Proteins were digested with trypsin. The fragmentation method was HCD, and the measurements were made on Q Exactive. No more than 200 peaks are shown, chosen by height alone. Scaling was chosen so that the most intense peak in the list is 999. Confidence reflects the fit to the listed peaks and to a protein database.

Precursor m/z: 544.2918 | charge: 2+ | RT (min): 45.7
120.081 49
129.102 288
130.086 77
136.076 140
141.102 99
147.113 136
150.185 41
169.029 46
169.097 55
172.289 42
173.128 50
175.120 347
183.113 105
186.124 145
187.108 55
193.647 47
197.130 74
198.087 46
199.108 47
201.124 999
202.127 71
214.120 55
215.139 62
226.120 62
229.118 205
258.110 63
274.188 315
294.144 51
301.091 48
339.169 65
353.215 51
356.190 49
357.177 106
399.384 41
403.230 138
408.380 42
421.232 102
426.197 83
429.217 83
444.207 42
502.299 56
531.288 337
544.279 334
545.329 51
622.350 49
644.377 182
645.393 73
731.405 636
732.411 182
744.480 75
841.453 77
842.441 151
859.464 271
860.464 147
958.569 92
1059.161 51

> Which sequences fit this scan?
DLQSIQEVR
Estimated probability: 99%

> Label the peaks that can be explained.
a(2): 201.124
y(6): 731.405
y(1): 175.120
y(4): 531.288
y(2): 274.188
y(7): 859.464
b(2): 229.118
y(5): 644.377
y(6) iso1: 732.411
y(7)-NH3: 842.441
y(7) iso1: 860.464
y(3): 403.230
b(3): 357.177
y(7)-H2O(2+): 421.232
b(4)-H2O: 426.197
y(7)-H2O: 841.453
a(2) iso1: 202.127
b(3)-H2O: 339.169
int. QE: 258.110
b(4): 444.207